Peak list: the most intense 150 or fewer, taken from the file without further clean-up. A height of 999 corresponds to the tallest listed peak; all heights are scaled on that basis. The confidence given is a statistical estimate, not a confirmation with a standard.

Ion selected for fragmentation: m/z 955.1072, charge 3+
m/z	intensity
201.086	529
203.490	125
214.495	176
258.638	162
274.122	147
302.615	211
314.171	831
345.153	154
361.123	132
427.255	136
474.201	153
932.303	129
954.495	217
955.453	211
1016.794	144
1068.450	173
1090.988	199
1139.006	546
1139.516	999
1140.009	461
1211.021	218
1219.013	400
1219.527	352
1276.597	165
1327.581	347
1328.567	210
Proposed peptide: AEIIC(+57.02)PASDISEHISTAGTEGSGTSNMK - 0.90
Mods: carbamidomethylation on C5
Elemental formula: C116H191N33O47S2
Theoretical neutral mass: 2862.3012 Da
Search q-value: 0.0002
Protein: Alpha-1,4 glucan phosphorylase (ASPBRDRAFT_671154, A0A1L9UPZ3)
Position in protein: 703-730
Taxon: Aspergillus brasiliensis
Observed mass: 2862.300 Da
Stretches of unproven order: A1-E2, P6-I14, S15-T16, G18-K28
Fragment ions: [(1068.450, "y11"), (1139.516, "y12 +A"), (1327.581, "y14 +ST"), (1139.006, "y23 2+"), (1219.013, "y24 2+ +C(+57.02)"), (201.086, "b2 +AE"), (314.171, "b3 +I"), (427.255, "b4 +I"), (274.122, "internal IC(+57.02)")]

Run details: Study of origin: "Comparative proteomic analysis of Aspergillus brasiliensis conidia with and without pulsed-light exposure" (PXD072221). Sample species: Aspergillus brasiliensis CBS 101740. Sample details: strain: CBS 101740; material: conidia; treatment: untreated control; dose: 0 J/cm2. The protein sample was treated with trypsin for digestion. MS used: Q Exactive HF.